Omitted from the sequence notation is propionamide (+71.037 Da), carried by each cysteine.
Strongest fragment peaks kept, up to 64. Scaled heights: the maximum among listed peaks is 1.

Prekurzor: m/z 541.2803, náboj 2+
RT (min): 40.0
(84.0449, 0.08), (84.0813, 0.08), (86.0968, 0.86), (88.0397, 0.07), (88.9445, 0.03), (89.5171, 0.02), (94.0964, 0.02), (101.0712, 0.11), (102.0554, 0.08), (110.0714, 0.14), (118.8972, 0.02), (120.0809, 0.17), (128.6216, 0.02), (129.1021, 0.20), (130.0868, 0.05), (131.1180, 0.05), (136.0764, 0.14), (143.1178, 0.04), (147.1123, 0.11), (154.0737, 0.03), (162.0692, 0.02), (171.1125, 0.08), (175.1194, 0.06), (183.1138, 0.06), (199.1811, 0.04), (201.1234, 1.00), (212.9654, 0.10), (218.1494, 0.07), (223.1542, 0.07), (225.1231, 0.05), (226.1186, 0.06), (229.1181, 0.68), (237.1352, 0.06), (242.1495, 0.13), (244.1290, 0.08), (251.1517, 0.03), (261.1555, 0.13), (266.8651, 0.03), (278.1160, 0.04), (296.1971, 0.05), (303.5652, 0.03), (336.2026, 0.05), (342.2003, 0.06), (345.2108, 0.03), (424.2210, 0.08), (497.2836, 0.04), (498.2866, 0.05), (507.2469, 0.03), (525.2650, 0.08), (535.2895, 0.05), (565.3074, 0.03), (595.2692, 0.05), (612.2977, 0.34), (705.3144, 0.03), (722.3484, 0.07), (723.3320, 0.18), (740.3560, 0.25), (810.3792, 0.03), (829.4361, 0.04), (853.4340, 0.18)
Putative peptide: DLLQSTYNK, 99%
Mods: none
Chemical formula: C47H76N12O17
Calculated monoisotopic mass: 1080.5451 Da
Matched intensity: 73%
Bond coverage: 7 of 8
Precursor neutral mass: 1080.546 Da
Order taken from the database: D1-L2
Fragment assignments:
* 84.0449 = immonium Q-17
* 84.0813 = immonium K-17
* 86.0968 = immonium L/I
* 88.0397 = a1
* 101.0712 = immonium Q
* 129.1021 = y1-18
* 130.0868 = y1-17
* 136.0764 = immonium Y
* 147.1123 = y1
* 201.1234 = a2
* 229.1181 = b2
* 242.1495 = int(LQ)
* 244.1290 = y2-17
* 261.1555 = y2
* 342.2003 = b3
* 424.2210 = y3
* 525.2650 = y4
* 595.2692 = y5-17
* 612.2977 = y5
* 722.3484 = y6-18
* 723.3320 = y6-17
* 740.3560 = y6
* 853.4340 = y7

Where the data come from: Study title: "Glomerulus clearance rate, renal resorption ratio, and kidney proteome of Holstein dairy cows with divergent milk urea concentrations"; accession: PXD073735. The sample comes from Bos taurus. Conditions of this sample: strain: German Holstein; material: kidney cortex and medulla; medium: total mixed ration, 15% crude protein. Digested with trypsin. The spectra were recorded on Q Exactive HF.